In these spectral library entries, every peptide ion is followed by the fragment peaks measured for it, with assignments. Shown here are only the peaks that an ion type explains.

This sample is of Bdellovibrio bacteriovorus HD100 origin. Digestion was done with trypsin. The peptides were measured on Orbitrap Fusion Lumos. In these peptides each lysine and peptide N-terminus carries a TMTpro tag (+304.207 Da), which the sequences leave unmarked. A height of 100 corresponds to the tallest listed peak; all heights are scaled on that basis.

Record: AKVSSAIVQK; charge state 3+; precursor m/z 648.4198
BEGIN PEAKS
- (305.215,26) intact tag
- (404.780,11) b2^2
- (451.319,84) y1
- (497.832,17) b4^2
- (541.346,30) b5^2
- (562.353,16) y2-17
- (576.864,100) b6^2
- (579.374,36) y2
- (619.410,29) int KVS
- (633.407,62) b7^2
- (678.444,44) y3
- (682.940,29) b8^2
- (746.972,13) b9^2
- (747.473,14) b9^2 iso1
- (791.530,21) y4
- (949.606,13) y6
- (1036.628,19) y7
- (1152.729,11) b6
- (1265.815,14) b7
END PEAKS
Match confidence: 99%

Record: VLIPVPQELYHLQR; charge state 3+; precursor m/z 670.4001
BEGIN PEAKS
- (175.119,4) y1
- (198.123,3) int PQ-28
- (226.118,11) int PQ
- (303.177,3) y2
- (355.161,13) int PQE
- (376.287,5) a1
- (404.282,25) b1
- (414.213,2) int LYH
- (416.261,5) y3
- (468.245,4) int PQEL
- (489.372,2) a2
- (517.366,67) b2
- (535.277,5) y8-17^2
- (553.319,11) y4
- (592.314,12) y9^2
- (592.815,12) y9^2 iso1
- (602.455,6) a3
- (630.450,100) b3
- (716.383,14) y5
- (727.503,4) b4
- (768.368,3) int PQELYH
- (798.577,3) a5
- (826.571,14) b5
- (829.466,12) y6
- (958.509,17) y7
- (1069.543,3) y8-17
- (1086.567,8) y8
- (1166.593,4) y9-17
- (1183.620,41) y9
- (1379.739,4) y11
- (1380.744,4) y11 iso1
END PEAKS
Match confidence: 99%

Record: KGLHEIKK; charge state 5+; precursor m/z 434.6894
BEGIN PEAKS
- (110.071,46) immonium H
- (305.214,14) intact tag
- (348.899,19) b4^3
- (391.912,17) b5^3
- (397.773,26) b2^2
- (442.314,35) y2^2
- (451.319,30) y1
- (454.314,100) b3^2
- (498.857,31) y3^2
- (522.844,26) b4^2
- (563.378,22) y4^2
- (587.363,15) b5^2
END PEAKS
Match confidence: 99%